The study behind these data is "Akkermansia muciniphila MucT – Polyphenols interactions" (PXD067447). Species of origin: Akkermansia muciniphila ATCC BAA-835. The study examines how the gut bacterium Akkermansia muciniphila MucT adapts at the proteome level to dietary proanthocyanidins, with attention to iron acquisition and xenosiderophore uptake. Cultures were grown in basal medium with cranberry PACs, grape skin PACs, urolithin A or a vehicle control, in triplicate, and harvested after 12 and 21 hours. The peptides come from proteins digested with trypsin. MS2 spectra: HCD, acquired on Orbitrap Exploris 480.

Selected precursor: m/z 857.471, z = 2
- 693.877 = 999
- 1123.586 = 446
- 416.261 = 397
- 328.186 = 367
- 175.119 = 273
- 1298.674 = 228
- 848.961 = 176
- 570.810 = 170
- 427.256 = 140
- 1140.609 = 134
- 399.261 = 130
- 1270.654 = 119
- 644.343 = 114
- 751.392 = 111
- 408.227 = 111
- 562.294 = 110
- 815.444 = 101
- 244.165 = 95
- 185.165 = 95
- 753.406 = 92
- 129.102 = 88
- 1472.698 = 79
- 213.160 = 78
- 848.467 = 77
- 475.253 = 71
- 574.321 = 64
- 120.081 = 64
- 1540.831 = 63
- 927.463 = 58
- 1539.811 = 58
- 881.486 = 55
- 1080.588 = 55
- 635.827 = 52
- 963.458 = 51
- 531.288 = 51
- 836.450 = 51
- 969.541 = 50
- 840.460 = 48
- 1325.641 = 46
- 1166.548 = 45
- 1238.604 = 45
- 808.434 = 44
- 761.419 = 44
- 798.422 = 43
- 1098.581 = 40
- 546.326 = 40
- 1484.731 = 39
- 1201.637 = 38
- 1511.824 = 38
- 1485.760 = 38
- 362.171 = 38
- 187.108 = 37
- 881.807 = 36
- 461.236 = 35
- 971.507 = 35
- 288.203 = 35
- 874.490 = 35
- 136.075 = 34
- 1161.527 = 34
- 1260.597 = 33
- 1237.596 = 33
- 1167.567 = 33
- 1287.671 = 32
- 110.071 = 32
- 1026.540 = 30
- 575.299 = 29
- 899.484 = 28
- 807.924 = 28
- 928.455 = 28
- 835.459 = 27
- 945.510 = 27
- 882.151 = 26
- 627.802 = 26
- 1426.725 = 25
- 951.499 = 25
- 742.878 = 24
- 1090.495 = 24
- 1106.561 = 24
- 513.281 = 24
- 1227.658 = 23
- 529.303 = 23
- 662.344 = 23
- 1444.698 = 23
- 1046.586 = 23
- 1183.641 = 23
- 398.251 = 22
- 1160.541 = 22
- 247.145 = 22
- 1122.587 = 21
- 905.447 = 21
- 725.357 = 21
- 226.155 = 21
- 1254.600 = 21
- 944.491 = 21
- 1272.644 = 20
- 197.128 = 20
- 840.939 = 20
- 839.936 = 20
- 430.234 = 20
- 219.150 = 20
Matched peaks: 175.119 -> y1 +R, 288.203 -> y2 +I, 416.261 -> y3 +Q, 531.288 -> y4 +D, 815.444 -> y6 +QR, 944.491 -> y7 +E, 1140.609 -> y9 +PV, 570.810 -> y9++, 1287.671 -> y10 +F, 644.343 -> y10++, 693.877 -> y11++ +V, 751.392 -> y12++ +D, 807.924 -> y13++ +L, 213.160 -> b2 +VL, 328.186 -> b3 +D, 427.256 -> b4 +V, 574.321 -> b5 +F, 899.484 -> b8 +PVE, 1183.641 -> b10 +QR, 1298.674 -> b11 +D, 1426.725 -> b12 +Q, 1539.811 -> b13 +I, 398.251 -> y3-H2O, 513.281 -> y4-H2O, 798.422 -> y6-NH3, 927.463 -> y7-NH3, 1026.540 -> y8-NH3, 1123.586 -> y9-NH3, 562.294 -> y9-NH3++, 1270.654 -> y10-NH3, 635.827 -> y10-NH3++, 1484.731 -> y12-NH3, 742.878 -> y12-NH3++, 185.165 -> a2, 399.261 -> a4, 546.326 -> a5, 1511.824 -> a13, 848.467 -> precursor-H2O++, 848.961 -> precursor-NH3++, 197.128 -> PV internal, 219.150 -> VF-CO internal, 247.145 -> VF internal, 362.171 -> DVF internal, 475.253 -> LDVF internal, 725.357 -> PVEQRD internal, 120.081 -> imm(F)
Plausible peptides:
  VLDVFPVEQRDQIR (secure)
PTMs: none
Backbone bonds with an ion: 11 of 13
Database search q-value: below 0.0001
Protein match: Twitching motility protein (Amuc_0165, B2ULW5)
Species: Akkermansia muciniphila
Precursor neutral mass: 1712.927 Da
Probable second peptide in the scan: ASIIEARVEPGTGSSATAIVESGTIR, charge 3, m/z 858.12; its peaks: 662.344 -> y6, 761.419 -> y7, 969.541 -> b9, 1046.586 -> y10